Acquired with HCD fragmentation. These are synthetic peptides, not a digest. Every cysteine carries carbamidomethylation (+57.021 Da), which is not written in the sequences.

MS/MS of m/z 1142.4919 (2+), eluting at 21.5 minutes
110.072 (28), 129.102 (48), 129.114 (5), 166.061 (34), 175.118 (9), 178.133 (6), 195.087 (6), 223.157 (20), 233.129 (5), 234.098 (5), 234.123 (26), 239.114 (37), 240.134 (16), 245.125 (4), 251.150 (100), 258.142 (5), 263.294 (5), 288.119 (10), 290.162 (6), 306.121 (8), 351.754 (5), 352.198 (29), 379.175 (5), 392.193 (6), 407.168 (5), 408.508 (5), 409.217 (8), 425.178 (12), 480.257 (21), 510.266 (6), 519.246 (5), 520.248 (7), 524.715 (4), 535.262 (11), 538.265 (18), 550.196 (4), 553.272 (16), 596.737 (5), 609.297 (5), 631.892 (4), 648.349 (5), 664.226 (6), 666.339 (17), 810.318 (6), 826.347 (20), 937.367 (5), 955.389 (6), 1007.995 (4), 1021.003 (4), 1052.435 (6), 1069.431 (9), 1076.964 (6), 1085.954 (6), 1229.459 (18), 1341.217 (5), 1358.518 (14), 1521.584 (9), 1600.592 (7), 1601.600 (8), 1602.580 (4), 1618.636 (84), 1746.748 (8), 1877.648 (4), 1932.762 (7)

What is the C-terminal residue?
That is arginine (R).

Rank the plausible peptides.
IHTGEKPYECNECGEAFSR (confident)

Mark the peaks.
| m/z | ion |
|---|---|
| 251.150 | b2 |
| 1618.636 | b13 |
| 239.114 | int. HT |
| 352.198 | b3 |
| 110.072 | H immonium |
| 480.257 | y4 |
| 223.157 | a2 |
| 826.347 | y7 |
| 1229.459 | y10 |
| 538.265 | b5 |
| 240.134 | int. EK-H2O |
| 1358.518 | y11 |
| 425.178 | int. HTGE |
| 288.119 | int. TGE |
| 1069.431 | y9 |
| 175.118 | y1 |
| 1521.584 | y12 |
| 1746.748 | y14 |
| 1601.600 | y13-NH3 |
| 409.217 | b4 |
| 1932.762 | y16 |
| 520.248 | b5-H2O |
| 1600.592 | y13-H2O |
| 1085.954 | y18^2 |
| 955.389 | y8 |
| 510.266 | a5 |
| 1076.964 | y18-H2O^2 |
| 392.193 | y3-NH3 |
| 258.142 | int. EK |
| 648.349 | b6-H2O |
| 937.367 | y8-H2O |
| 609.297 | y5 |
| 519.246 | b9-H2O^2 |
| 129.114 | R immonium |
| 550.196 | int. PYEC |
| 245.125 | y2-NH3 |